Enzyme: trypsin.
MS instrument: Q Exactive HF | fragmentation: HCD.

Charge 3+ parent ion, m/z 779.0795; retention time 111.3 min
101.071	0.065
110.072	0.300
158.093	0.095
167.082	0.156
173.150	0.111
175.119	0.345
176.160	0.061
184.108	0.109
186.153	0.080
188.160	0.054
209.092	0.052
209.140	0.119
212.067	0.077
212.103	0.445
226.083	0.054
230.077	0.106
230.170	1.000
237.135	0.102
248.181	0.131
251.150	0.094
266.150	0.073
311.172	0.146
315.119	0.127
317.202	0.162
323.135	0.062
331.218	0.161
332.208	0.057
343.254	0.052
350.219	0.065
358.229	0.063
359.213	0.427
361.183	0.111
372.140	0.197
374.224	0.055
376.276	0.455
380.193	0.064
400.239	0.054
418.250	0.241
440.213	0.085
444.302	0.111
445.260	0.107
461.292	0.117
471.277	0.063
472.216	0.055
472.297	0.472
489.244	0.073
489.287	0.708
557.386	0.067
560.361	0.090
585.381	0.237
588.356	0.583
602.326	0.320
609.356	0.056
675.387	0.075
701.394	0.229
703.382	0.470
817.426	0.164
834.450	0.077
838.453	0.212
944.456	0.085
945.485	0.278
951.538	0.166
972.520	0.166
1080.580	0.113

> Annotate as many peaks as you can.
175.119: y1, 361.183: y3, 489.244: y4, 602.326: y5, 701.394: y6, 838.453: y7, 951.538: y8, 1080.580: y9, 317.202: b1, 418.250: b2, 489.287: b3, 588.356: b4, 703.382: b5, 817.426: b6, 945.485: b7, 158.093: y1-NH3, 472.216: y4-NH3, 400.239: b2-H2O, 471.277: b3-H2O, 461.292: a3, 560.361: a4, 675.387: a5, 184.108: internal PN-CO, 209.140: internal HV-CO, 212.103: internal PN, 230.077: internal DN, 237.135: internal HV, 251.150: internal IH, 311.172: internal PNV, 350.219: internal IHV, 380.193: internal EIH, 440.213: internal PNVE, 101.071: Q immonium, 110.072: H immonium, 230.170: tag ion

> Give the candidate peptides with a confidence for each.
[TMT6plex]-STAVDNQPNVEIHVLQGER (very high, 99%)